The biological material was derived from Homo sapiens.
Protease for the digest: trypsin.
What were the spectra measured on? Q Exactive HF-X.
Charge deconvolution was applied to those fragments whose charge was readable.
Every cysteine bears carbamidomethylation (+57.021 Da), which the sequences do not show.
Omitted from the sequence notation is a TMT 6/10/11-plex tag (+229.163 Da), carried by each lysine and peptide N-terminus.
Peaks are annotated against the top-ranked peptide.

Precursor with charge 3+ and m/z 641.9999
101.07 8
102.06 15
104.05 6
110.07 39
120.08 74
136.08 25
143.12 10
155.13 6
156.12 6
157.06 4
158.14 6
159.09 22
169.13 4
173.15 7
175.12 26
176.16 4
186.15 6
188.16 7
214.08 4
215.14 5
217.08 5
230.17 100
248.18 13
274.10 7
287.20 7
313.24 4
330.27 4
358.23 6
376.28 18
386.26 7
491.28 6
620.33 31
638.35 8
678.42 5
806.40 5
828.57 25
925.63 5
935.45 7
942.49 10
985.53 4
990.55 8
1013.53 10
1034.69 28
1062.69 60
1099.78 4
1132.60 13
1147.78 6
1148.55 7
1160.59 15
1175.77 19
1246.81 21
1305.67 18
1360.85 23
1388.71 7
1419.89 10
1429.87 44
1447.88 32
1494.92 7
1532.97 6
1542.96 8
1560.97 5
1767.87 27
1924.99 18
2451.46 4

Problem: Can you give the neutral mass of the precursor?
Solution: 1922.978 Da, found by subtracting 1.00728 from the m/z and multiplying the difference by 3.

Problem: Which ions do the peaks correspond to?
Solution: 102.06 -> immonium E | 104.05 -> immonium M | 120.08 -> immonium F | 136.08 -> immonium Y | 159.09 -> immonium W | 175.12 -> y1 | 230.17 -> whole tag | 358.23 -> b2 | 620.33 -> b4 | 678.42 -> y3-NH3 | 806.40 -> b5 | 935.45 -> b6

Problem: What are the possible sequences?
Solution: GAFDWEMYYKR
Confidence in the match: high
Other possibilities: none

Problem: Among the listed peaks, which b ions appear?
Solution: b2, b4, b5 and b6.

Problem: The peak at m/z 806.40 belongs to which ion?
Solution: m/z 806.40 is labelled b5, which refers to the first 5 residues (GAFDW), charge 1+.

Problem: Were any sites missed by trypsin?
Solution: The peptide has 1, after K10.